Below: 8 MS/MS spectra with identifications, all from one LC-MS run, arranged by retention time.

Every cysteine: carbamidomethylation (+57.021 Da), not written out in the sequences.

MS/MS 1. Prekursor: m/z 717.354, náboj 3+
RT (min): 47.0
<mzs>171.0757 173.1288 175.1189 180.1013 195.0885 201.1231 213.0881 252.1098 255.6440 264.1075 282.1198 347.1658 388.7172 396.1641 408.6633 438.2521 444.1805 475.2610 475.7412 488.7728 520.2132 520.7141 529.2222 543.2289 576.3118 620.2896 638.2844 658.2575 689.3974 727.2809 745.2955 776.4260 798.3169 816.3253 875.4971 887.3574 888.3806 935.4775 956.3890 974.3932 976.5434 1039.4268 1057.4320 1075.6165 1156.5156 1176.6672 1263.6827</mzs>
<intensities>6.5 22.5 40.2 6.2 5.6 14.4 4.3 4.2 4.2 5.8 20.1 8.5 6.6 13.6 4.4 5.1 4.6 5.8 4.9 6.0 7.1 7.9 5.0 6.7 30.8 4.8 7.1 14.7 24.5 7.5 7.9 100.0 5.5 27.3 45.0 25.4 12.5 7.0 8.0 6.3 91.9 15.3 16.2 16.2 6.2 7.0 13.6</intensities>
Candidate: SGHNFDSAASTVTVSLTKGDR, confident
Bonds covered: 17 of 20
Residues whose order the peaks leave open: S1-H3, G19-D20
Ions assigned:
173.1288,internal TV-CO
175.1189,y1+
195.0885,internal GH
201.1231,internal TV
252.1098,internal HN
264.1075,b3-H2O+
282.1198,b3+
347.1658,y3+
388.7172,y7++
396.1641,b4+
408.6633,b8++
438.2521,y8++
444.1805,b9++
475.2610,y4+
488.7728,y9++
529.2222,b11-H2O++
543.2289,b5+
576.3118,y5+
638.2844,b13++
658.2575,b6+
689.3974,y6+
727.2809,b7-H2O+
745.2955,b7+
776.4260,y7+
798.3169,b8-H2O+
816.3253,b8+
875.4971,y8+
887.3574,b9+
956.3890,b10-H2O+
974.3932,b10+
976.5434,y9+
1057.4320,b11-H2O+
1075.6165,y10+
1156.5156,b12-H2O+
1176.6672,y11+
1263.6827,y12+

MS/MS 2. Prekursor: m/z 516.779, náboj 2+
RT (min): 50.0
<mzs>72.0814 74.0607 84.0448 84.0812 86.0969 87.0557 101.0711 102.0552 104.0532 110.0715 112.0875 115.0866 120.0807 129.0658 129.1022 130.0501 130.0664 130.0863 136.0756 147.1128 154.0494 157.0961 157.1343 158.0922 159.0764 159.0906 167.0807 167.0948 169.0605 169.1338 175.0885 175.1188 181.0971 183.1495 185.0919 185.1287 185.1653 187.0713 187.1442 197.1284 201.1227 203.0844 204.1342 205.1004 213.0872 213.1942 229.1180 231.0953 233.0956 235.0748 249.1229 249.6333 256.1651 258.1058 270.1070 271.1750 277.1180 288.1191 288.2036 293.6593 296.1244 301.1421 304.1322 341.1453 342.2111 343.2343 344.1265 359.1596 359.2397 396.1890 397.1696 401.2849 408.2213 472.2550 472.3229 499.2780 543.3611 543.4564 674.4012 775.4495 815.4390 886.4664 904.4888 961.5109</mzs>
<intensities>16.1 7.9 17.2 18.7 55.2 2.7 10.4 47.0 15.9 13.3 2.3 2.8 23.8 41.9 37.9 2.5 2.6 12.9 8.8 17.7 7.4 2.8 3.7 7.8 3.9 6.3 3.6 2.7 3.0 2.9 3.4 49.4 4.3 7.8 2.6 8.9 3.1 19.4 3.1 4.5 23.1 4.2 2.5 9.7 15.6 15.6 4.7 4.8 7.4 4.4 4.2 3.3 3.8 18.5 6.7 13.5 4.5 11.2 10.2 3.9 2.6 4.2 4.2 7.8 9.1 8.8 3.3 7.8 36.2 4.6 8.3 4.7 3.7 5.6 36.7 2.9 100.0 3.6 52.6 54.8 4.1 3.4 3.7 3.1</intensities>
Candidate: AGETMAIAIR, confident
Bonds covered: 9 of 9
Residues whose order the peaks leave open: none
Ions assigned:
74.0607,Imm-T
84.0448,Imm-E-H2O
86.0969,Imm-L/I
101.0711,a2+
102.0552,Imm-E
104.0532,Imm-M
112.0875,Imm-R-NH3
129.0658,b2+
157.1343,internal AI-CO
158.0922,y1-NH3+
159.0764,internal GE-CO
169.0605,internal GE-H2O
175.0885,internal MA-CO
175.1188,y1+
185.1287,internal AI
187.0713,internal GE
203.0844,internal MA
205.1004,internal TM-CO
213.0872,internal ET-H2O
231.0953,internal ET
233.0956,internal TM
256.1651,internal AIA
258.1058,b3+
270.1070,internal GET-H2O
271.1750,y2-NH3+
288.1191,internal GET
288.2036,y2+
304.1322,internal TMA
341.1453,b4-H2O+
342.2111,y3-NH3+
359.1596,b4+
359.2397,y3+
472.2550,y9-H2O++
472.3229,y4+
543.3611,y5+
674.4012,y6+
775.4495,y7+
904.4888,y8+
961.5109,y9+

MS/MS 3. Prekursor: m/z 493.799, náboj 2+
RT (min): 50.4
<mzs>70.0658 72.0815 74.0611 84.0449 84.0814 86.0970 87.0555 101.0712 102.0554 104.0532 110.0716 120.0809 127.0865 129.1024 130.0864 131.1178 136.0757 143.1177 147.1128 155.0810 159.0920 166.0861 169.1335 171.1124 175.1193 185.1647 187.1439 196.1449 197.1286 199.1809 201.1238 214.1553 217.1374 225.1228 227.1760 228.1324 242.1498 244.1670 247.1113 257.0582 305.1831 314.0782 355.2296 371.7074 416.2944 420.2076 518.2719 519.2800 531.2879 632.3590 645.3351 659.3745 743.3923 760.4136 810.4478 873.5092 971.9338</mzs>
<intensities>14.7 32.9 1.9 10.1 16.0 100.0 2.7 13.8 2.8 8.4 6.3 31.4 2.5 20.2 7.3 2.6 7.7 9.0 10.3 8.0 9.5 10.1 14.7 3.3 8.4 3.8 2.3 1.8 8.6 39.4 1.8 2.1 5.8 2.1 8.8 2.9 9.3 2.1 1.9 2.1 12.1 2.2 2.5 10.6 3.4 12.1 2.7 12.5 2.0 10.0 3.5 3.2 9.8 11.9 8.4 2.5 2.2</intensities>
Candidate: LLQIVDSAK, confident
Bonds covered: 7 of 8
Residues whose order the peaks leave open: S7-A8
Ions assigned:
72.0815,Imm-V
84.0449,Imm-Q-NH3
84.0814,Imm-K-NH3
86.0970,Imm-L/I
101.0712,Imm-Q
129.1024,y1-H2O+
130.0864,y1-NH3+
147.1128,y1+
199.1809,a2+
201.1238,y2-NH3+
214.1553,internal LQ-CO
227.1760,b2+
242.1498,internal LQ
305.1831,y3+
355.2296,b3+
371.7074,y7-H2O++
420.2076,y4+
519.2800,y5+
632.3590,y6+
743.3923,y7-NH3+
760.4136,y7+
873.5092,y8+

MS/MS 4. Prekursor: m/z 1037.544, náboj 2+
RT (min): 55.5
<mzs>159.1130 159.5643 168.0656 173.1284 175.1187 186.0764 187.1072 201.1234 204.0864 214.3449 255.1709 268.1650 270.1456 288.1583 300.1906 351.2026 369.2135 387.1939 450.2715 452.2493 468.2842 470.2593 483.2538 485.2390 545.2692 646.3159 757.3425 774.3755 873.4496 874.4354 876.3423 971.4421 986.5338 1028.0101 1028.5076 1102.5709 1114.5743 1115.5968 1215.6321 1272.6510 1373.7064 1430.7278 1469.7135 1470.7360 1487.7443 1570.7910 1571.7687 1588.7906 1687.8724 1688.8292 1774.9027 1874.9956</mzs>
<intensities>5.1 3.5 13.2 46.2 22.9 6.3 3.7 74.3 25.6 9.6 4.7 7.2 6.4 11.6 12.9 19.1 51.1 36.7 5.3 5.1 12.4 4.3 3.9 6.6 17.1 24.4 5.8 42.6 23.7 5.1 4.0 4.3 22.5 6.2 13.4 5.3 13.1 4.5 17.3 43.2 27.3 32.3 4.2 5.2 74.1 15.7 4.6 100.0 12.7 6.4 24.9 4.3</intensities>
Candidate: TVVSVTGGTGTQLVQTGTPDR, confident
Bonds covered: 16 of 20
Residues whose order the peaks leave open: T1-V2, S4-V5, G17-T18, P19-D20
Ions assigned:
159.1130,internal VS-CO
173.1284,a2+
175.1187,y1+
187.1072,internal VS
201.1234,b2+
300.1906,b3+
369.2135,b4-H2O+
387.1939,y3+
468.2842,b5-H2O+
545.2692,y5+
646.3159,y6+
757.3425,y7-NH3+
774.3755,y7+
873.4496,y8+
986.5338,y9+
1114.5743,y10+
1215.6321,y11+
1272.6510,y12+
1373.7064,y13+
1430.7278,y14+
1469.7135,y15-H2O+
1470.7360,y15-NH3+
1487.7443,y15+
1570.7910,y16-H2O+
1571.7687,y16-NH3+
1588.7906,y16+
1687.8724,b18+
1774.9027,y18+

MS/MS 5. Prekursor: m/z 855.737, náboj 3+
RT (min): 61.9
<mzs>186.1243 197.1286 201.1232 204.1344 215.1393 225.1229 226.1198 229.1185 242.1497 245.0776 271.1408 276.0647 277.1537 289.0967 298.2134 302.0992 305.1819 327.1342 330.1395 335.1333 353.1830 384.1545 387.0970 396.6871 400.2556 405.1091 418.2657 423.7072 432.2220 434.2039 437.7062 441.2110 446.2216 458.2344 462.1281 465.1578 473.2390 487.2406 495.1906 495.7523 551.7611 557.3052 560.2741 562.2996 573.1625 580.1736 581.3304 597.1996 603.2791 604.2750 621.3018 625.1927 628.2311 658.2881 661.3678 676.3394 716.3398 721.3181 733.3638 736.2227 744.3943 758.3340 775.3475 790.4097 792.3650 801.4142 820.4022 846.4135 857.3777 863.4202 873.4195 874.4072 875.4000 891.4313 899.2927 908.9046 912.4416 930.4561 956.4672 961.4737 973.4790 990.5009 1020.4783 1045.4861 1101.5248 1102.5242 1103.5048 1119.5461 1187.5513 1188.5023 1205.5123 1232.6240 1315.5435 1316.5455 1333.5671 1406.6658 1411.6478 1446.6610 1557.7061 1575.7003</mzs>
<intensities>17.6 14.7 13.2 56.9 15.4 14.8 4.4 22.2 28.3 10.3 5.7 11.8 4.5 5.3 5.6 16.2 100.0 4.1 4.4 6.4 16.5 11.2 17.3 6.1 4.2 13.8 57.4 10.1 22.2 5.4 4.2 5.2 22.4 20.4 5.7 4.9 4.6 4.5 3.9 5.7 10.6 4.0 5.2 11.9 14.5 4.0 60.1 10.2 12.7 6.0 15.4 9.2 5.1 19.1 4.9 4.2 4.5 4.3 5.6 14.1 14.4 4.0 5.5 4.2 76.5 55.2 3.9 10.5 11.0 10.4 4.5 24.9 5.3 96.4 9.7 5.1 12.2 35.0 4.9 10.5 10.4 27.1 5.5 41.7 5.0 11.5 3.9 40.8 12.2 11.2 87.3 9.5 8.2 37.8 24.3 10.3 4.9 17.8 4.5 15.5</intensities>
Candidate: ASGNKYGNVVELQCDEGYYLTGK, confident
Bonds covered: 17 of 22
Residues whose order the peaks leave open: A1-N4, G7-N8, G22-K23
Ions assigned:
186.1243,y2-H2O+
197.1286,internal LT-H2O
201.1232,y4-NH3++
204.1344,y2+
215.1393,internal LT
229.1185,internal VE
242.1497,internal LQ
245.0776,internal DE
271.1408,internal GNV
276.0647,internal CD
277.1537,internal YL
289.0967,internal QC
302.0992,internal DEG
305.1819,y3+
327.1342,internal YY
330.1395,b4+
335.1333,internal YGN
384.1545,internal GYY
387.0970,internal CDE-H2O
396.6871,b8++
400.2556,y4-H2O+
405.1091,internal CDE
418.2657,y4+
434.2039,internal YGNV
437.7062,b9-NH3++
441.2110,b5-NH3+
446.2216,b9++
458.2344,b5+
462.1281,internal CDEG
487.2406,b10-NH3++
495.7523,b10++
551.7611,b11-NH3++
560.2741,b11++
581.3304,y5+
604.2750,b6-NH3+
621.3018,b6+
658.2881,y11-H2O++
744.3943,y6+
775.3475,b8-NH3+
792.3650,b8+
801.4142,y7+
873.4195,b9-H2O+
874.4072,b9-NH3+
891.4313,b9+
912.4416,y8-H2O+
930.4561,y8+
973.4790,b10-NH3+
990.5009,b10+
1045.4861,y9+
1101.5248,b11-H2O+
1102.5242,b11-NH3+
1119.5461,b11+
1188.5023,y10-NH3+
1205.5123,y10+
1232.6240,b12+
1316.5455,y11-NH3+
1333.5671,y11+
1446.6610,y12+
1557.7061,y13-H2O+
1575.7003,y13+

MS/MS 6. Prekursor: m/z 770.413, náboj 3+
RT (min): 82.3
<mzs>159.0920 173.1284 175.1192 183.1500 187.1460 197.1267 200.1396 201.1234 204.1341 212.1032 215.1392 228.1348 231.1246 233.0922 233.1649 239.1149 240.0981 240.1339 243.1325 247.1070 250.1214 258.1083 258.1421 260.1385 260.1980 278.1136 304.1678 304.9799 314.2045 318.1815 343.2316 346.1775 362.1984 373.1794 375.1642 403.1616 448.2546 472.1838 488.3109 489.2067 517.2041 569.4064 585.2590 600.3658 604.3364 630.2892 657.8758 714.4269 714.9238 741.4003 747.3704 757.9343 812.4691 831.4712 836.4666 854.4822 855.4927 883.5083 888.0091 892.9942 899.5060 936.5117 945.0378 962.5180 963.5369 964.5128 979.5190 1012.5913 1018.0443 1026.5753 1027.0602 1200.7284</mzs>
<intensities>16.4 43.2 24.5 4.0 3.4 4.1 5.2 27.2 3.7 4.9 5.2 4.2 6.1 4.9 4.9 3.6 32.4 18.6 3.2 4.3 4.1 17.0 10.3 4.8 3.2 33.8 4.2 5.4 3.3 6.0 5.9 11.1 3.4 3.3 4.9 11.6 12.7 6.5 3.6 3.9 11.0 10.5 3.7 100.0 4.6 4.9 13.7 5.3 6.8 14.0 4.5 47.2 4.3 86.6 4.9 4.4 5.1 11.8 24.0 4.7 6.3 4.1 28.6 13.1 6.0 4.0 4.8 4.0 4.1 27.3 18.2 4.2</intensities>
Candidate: EQYNIFSIDGILSGQTVIRR, probable
Bonds covered: 9 of 19
Residues whose order the peaks leave open: E1-Q2, G10-R19
Ions assigned:
173.1284,internal SI-CO
175.1192,y1+
200.1396,internal NI-CO
201.1234,internal SI
228.1348,internal NI
240.0981,b2-H2O+
250.1214,internal YN-CO
258.1083,b2+
278.1136,internal YN
314.2045,y5-NH3++
403.1616,b3-H2O+
517.2041,b4-H2O+
600.3658,y11++
630.2892,b5-H2O+
657.8758,y12++
714.4269,y13++
714.9238,y13++ isotope
757.9343,y14++
812.4691,y7-NH3+
831.4712,y15++
888.0091,y16++
899.5060,y8-NH3+
936.5117,y17-NH3++
945.0378,y17++
1012.5913,y9-NH3+
1018.0443,y18-NH3++
1026.5753,y18++

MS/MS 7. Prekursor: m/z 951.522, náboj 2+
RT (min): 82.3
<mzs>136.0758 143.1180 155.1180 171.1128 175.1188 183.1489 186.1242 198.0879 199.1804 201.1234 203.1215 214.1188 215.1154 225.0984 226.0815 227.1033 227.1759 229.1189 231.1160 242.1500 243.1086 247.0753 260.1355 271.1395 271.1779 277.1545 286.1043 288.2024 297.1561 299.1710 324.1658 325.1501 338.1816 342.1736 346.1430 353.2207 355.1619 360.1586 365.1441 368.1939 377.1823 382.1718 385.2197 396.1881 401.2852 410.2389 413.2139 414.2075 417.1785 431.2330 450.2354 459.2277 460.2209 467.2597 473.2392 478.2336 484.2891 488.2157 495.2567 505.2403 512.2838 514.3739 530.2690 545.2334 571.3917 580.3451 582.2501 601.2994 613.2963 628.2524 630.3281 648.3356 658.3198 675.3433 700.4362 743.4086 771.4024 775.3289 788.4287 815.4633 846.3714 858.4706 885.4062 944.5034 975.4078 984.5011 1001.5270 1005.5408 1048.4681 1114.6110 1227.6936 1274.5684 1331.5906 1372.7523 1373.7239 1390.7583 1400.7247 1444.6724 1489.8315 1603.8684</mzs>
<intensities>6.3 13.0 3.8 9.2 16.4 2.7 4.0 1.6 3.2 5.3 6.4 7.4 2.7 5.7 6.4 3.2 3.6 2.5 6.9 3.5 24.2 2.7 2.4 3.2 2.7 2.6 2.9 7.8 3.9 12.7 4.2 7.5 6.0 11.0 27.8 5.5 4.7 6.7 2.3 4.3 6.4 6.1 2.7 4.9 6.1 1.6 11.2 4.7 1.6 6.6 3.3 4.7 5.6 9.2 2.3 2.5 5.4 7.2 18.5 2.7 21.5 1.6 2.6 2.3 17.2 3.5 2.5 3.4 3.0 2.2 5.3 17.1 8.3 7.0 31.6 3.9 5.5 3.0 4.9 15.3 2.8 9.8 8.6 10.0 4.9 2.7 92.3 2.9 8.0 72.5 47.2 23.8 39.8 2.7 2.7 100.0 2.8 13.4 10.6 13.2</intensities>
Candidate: GIQNVYILGEDEGLILR, confident
Bonds covered: 15 of 16
Residues whose order the peaks leave open: G1-I2
Ions assigned:
136.0758,Imm-Y
143.1180,a2+
171.1128,b2+
175.1188,y1+
186.1242,internal NV-CO
199.1804,internal IL-CO
214.1188,internal NV
215.1154,internal QN-CO
227.1759,internal IL
242.1500,internal IQ
243.1086,internal QN
271.1779,a3+
277.1545,internal YI
288.2024,y2+
299.1710,b3+
377.1823,internal NVY
385.2197,a4+
396.1881,b4-NH3+
401.2852,y3+
413.2139,b4+
484.2891,a5+
495.2567,b5-NH3+
505.2403,internal QNVY
512.2838,b5+
514.3739,y4+
571.3917,y5+
658.3198,b6-NH3+
675.3433,b6+
700.4362,y6+
771.4024,b7-NH3+
788.4287,b7+
815.4633,y7+
944.5034,y8+
984.5011,y9-NH3+
1001.5270,y9+
1114.6110,y10+
1227.6936,y11+
1372.7523,y12-H2O+
1373.7239,y12-NH3+
1390.7583,y12+
1489.8315,y13+
1603.8684,y14+

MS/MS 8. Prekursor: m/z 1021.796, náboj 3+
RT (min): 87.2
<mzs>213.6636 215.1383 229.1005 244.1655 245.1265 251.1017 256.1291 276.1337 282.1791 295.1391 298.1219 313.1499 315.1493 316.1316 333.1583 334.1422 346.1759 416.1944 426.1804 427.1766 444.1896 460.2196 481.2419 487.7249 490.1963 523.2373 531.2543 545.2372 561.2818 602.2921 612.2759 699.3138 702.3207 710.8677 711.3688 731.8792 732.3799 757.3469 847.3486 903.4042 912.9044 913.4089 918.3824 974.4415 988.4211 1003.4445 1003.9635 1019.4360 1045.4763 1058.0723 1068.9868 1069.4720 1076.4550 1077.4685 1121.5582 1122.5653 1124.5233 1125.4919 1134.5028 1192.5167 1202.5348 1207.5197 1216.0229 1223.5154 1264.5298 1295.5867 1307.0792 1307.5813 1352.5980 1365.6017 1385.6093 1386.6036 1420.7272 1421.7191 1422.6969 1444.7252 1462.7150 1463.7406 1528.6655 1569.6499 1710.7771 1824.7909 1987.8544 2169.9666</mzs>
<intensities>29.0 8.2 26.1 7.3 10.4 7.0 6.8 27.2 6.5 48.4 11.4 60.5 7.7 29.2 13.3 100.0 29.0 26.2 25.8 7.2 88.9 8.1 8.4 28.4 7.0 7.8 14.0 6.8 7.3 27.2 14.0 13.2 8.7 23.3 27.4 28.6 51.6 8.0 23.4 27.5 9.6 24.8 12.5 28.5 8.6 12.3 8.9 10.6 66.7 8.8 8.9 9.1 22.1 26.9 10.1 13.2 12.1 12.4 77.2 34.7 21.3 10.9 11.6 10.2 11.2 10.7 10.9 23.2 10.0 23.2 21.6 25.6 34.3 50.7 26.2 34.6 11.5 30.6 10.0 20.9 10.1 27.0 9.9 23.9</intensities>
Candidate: MPSQPASGFAAFGTAGFGHADFDYISVMPS, probable
Bonds covered: 12 of 29
Residues whose order the peaks leave open: M1-P2, P5-A6, G8-F9, F12-D21, F22-D23, I25-V27, M28-S30
Ions assigned:
229.1005,b2+
256.1291,internal PAS
276.1337,internal GFA
295.1391,internal PSQ-H2O
298.1219,b3-H2O+
313.1499,internal PSQ
316.1316,b3+
334.1422,y3+
416.1944,a4+
426.1804,b4-H2O+
444.1896,b4+
460.2196,internal PASGF
481.2419,internal PSQPA
523.2373,b5-H2O+
531.2543,internal PASGFA
612.2759,b6+
699.3138,b7+
903.4042,b9+
974.4415,b10+
1003.4445,b21++
1045.4763,b11+
1125.4919,b23-H2O++
1134.5028,b23++
1207.5197,b24-NH3++
1216.0229,b24++
1307.0792,b26-H2O++
1307.5813,b26-NH3++
1365.6017,b27++
1987.8544,b21-H2O+

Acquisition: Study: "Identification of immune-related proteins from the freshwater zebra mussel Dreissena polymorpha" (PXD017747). Source organism: Dreissena polymorpha. The study looks for immune proteins of the zebra mussel Dreissena polymorpha by exposing pooled hemolymph ex vivo for 4 h to the protozoan Cryptosporidium parvum or to RNA poly I:C (a virus mimic), against unexposed controls. Hemocytes and plasma were analysed separately by label-free shotgun proteomics, with five replicates per condition and compartment. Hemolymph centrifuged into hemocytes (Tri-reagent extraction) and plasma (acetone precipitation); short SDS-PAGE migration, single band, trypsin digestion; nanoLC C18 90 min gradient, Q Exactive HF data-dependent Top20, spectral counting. Enzyme used for proteolysis: trypsin. For these measurements the instrument was Q Exactive HF.